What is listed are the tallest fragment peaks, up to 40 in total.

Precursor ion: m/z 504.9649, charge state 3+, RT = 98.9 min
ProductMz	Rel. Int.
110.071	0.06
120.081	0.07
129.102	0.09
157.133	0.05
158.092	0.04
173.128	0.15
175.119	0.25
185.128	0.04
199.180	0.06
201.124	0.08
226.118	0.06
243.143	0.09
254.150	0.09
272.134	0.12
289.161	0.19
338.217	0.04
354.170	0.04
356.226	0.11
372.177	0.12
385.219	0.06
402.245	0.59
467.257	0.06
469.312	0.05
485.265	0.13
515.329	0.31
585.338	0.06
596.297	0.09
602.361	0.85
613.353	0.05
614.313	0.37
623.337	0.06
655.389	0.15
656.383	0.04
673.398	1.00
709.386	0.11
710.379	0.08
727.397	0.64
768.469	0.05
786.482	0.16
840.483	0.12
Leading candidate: NKIEELLASLLNR
Confidence in the match: very strong, 99%
Could also be: n/a
Chemical formula: C66H117N19O21; Calculated monoisotopic mass: 1511.8671 Da; Precursor mass error: +3.8 ppm; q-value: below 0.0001; Source protein: DNA polymerase iota (POLI, Q9UNA4); Location: 344-356; Measured neutral mass: 1511.873 Da; Order not fixed by the main ion series: N1-K2
Peak annotations:
mz,ion
673.398,y6
602.361,y5
727.397,b6
402.245,y3
614.313,b5
515.329,y4
175.119,y1
289.161,y2
786.482,y7
173.128,internal SL-CO
655.389,y6-H2O
372.177,internal IEE
840.483,b7
272.134,y2-NH3
709.386,b6-H2O
356.226,b3
243.143,b2
596.297,b5-H2O
201.124,internal SL
467.257,b4-H2O
385.219,y3-NH3
226.118,b2-NH3
585.338,y5-NH3
768.469,y7-H2O
157.133,internal LA-CO
185.128,internal LA
158.092,y1-NH3
338.217,b3-H2O

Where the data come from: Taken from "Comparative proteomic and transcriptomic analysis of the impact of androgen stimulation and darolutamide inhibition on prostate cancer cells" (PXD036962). Source species: Homo sapiens. Experimental condition: strain: VCaP; material: prostate cancer cell line. Proteolysis was carried out with trypsin. The peptide ions were fragmented by HCD; the mass spectrometer was Q Exactive Plus.